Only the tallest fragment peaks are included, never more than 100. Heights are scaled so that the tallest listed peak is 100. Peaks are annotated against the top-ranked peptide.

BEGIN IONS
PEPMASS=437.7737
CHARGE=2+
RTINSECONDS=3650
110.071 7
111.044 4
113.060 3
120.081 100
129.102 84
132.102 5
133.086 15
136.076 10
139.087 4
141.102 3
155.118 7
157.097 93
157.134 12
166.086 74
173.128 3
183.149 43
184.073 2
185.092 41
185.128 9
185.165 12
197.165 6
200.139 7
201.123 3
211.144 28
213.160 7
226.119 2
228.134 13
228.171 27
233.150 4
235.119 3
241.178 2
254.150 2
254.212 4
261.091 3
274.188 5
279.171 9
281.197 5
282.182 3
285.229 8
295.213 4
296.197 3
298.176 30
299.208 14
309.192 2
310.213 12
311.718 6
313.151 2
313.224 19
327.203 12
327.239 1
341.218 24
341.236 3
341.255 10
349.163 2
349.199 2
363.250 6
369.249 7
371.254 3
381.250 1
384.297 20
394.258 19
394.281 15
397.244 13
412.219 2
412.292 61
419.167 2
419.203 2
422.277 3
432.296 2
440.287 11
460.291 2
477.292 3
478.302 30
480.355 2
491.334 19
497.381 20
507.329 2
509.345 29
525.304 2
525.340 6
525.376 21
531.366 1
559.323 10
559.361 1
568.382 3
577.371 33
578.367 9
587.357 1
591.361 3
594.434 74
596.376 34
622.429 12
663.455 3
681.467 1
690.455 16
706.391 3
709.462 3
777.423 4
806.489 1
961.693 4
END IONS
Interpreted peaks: y(1) (166.086), y(2) (279.171), y(4) (478.302), y(5) (577.371), y(6) (690.455), y(7)^2+ (394.258), b(2) (185.092), b(3) (298.176), b(4) (397.244), b(5) (525.340), b(6) (596.376), b(7) (709.462), y(4)-H2O (460.291), b(5)-H2O (507.329), b(6)-H2O (578.367), a(2) (157.097), a(4) (369.249), a(6) (568.382), a(7) (681.467), internal-VKA (299.208), internal-PLV (310.213), internal-KAI (313.224), internal-LVK (341.255), internal-LVKA (412.292), internal-PLVKA (509.345), internal-PLVKAI (622.429), F immonium (120.081)
Ranking: {"SPLVKAIF": "near certain"}
PTMs: none
Elemental formula: C43H71N9O10
Protein: Sterol regulatory element-binding protein 2 (SREBF2, Q12772)
Residues: 914-921
Species: Homo sapiens
Observed mass: 873.533 Da
Residues the ladder does not order: none

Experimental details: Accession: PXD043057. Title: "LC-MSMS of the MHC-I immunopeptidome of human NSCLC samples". Organism: Homo sapiens. Recorded for this sample: material: lung tumor tissue; clinical group: non-small cell lung carcinoma; extract: MHC class I immunoprecipitation (W6/32), eluted peptides. The peptides were analyzed without enzymatic digestion. Which instrument? orbitrap.